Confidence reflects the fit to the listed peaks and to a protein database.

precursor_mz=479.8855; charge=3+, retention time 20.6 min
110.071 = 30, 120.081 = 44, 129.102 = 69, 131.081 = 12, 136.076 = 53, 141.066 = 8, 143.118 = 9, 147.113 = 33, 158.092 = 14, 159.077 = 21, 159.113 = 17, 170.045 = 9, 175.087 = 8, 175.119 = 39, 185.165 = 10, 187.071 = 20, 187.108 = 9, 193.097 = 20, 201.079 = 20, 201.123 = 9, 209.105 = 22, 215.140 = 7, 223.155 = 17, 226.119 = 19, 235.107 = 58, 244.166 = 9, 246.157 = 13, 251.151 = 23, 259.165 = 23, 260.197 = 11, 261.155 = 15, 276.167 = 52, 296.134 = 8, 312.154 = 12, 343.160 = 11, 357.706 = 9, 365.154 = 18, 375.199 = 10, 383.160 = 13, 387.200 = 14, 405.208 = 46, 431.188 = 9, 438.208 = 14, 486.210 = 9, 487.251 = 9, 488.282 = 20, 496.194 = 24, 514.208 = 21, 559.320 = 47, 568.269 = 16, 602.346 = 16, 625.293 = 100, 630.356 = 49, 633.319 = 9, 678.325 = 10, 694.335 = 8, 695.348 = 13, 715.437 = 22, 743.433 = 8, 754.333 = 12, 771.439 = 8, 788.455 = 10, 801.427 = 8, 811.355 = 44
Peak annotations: {"imm. H": 110.071, "imm. Y": 136.076, "y1-17": 158.092, "y1": 175.119, "b2": 209.105, "y2": 276.167, "b3": 296.134, "b4-18": 365.154, "b4": 383.160, "y3-18": 387.200, "y3": 405.208, "a5": 486.210, "b5-18": 496.194, "b5": 514.208, "y4": 568.269, "y5": 625.293, "y6": 754.333, "y7": 811.355}
Likeliest peptide: AHSSMLGEGYETR (confidence 99%)
PTMs: none
Formula: C59H92N18O22S
Precursor error: -0.5 ppm
Matched intensity: 40%
Precursor neutral mass: 1436.635 Da

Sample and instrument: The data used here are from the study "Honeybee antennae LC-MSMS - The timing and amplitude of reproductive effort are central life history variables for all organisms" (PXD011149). The sample was sourced from Apis mellifera. Nurse bee antennae homogenized in liquid nitrogen, urea/thiourea/CHAPS lysis, trypsin digestion, high pH reversed-phase fractionation into 7 fractions; nano-LC-MS/MS on Q Exactive HF with EASY-nLC 1200; label-free quantification in PEAKS. Proteins were cut into peptides with trypsin.